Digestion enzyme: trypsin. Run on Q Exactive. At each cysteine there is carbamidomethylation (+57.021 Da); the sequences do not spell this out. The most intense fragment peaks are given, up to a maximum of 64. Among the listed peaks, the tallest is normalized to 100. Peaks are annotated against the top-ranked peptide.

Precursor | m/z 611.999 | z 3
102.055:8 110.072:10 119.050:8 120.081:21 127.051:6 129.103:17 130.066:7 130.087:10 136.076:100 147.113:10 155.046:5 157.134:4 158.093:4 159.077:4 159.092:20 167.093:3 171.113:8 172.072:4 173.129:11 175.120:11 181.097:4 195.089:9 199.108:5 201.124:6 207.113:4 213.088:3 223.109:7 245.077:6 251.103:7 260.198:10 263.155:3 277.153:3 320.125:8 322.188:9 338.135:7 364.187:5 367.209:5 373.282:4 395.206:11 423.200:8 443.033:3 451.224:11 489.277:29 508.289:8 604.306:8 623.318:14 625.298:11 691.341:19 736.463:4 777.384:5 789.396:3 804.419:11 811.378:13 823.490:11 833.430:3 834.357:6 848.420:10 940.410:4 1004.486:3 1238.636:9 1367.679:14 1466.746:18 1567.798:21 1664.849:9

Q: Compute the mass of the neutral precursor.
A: The calculation (m/z − 1.00728) × 3 returns 1832.975 Da.

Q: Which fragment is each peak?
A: 147.113 = y_1 | 260.198 = y_2 | 373.282 = y_3 | 736.463 = y_6 | 823.490 = y_7 | 201.124 = b_2 | 395.206 = b_4 | 508.289 = b_5 | 623.318 = b_6 | 777.384 = b_8 | 129.103 = y_1-H2O | 130.087 = y_1-NH3 | 173.129 = a_2 | 367.209 = a_4 | 320.125 = int. YSS-H2O | 338.135 = int. YSS | 364.187 = int. SYL | 423.200 = int. GHID | 451.224 = int. SSYL | 110.072 = immonium H | 136.076 = immonium Y

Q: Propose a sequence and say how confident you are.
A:
* SIGHIDPGAYSSYLIIK (prob. 99%)

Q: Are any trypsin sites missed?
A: It has none.